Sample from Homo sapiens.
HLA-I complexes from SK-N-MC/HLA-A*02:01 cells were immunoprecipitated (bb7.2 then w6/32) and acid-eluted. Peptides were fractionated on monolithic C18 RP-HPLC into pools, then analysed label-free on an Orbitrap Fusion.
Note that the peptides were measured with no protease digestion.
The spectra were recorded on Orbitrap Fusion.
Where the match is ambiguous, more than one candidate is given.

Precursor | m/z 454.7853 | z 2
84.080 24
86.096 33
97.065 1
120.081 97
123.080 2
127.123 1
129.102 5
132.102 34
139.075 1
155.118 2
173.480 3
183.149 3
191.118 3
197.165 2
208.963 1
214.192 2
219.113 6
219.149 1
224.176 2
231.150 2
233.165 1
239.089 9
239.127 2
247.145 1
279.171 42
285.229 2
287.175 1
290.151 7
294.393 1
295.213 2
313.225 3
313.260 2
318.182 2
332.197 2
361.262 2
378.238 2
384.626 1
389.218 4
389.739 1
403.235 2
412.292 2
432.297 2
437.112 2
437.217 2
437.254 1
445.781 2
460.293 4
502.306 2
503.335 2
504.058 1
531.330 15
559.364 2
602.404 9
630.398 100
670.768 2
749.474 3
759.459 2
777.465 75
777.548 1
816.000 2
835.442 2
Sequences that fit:
1. KLAFAVFL (prob. 95%)
Chemical formula: C47H73N9O9
Mass error: +3.2 ppm
Intensity explained: 88%
Source protein: Activin receptor type-2A (ACVR2A, P27037)
Position in protein: 6-13
Stretches of unproven order: K1-A3
Ion assignments: 84.080 imm(K-NH3) | 86.096 imm(L/I) | 120.081 imm(F) | 132.102 y1 | 191.118 internal AF-CO | 214.192 a2 | 219.113 internal AF | 219.149 internal VF-CO | 224.176 b2-H2O | 247.145 internal VF | 279.171 y2 | 285.229 a3 | 290.151 internal AFA | 295.213 b3-H2O | 313.225 b3 | 318.182 internal FAV | 332.197 internal LAF | 378.238 y3 | 389.218 internal AFAV | 403.235 internal LAFA | 432.297 a4 | 445.781 p-H2O++ | 460.293 b4 | 503.335 a5 | 531.330 b5 | 602.404 a6 | 630.398 b6 | 749.474 a7 | 759.459 b7-H2O | 777.465 b7